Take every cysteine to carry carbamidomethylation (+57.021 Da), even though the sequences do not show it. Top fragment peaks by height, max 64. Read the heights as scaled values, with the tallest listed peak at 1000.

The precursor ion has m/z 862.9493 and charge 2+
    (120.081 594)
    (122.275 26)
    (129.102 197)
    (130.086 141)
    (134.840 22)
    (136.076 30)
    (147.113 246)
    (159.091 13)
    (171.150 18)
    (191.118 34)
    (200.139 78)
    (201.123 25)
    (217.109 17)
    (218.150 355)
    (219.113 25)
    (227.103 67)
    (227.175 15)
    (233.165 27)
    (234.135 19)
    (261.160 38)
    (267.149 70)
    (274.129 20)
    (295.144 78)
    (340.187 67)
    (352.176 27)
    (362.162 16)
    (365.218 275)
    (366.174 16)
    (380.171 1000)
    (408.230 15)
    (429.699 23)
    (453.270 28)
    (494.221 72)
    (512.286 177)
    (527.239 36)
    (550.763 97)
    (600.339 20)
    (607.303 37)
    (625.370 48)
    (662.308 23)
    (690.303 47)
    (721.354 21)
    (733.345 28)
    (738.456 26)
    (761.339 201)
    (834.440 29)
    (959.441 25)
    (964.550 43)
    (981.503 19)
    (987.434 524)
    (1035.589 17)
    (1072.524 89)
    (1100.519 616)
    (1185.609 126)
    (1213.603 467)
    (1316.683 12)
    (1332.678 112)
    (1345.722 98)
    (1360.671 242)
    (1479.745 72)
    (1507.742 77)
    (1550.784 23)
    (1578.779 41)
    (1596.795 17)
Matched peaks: none
Leading candidate: unidentified
Neutral mass: 1723.884 Da

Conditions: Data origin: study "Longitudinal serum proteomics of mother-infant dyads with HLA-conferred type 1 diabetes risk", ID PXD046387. The biological material was derived from Homo sapiens. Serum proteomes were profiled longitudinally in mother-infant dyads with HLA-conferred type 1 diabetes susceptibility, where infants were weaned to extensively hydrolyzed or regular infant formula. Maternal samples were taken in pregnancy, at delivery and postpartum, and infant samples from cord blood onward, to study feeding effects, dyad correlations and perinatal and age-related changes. Serum diluted in 8 M urea, reduced (DTT), alkylated (IAA), trypsin digested, SepPak desalted; 500 ng on EASY-nLC 1200 with 40 cm C18 column, Q Exactive HF, data-dependent top-15 HCD. The sample: material: cord blood serum; clinical group: HLA-conferred type 1 diabetes risk; time: birth. Digestion protease: trypsin. Peptides were fragmented with HCD and the spectra were recorded on Q Exactive HF.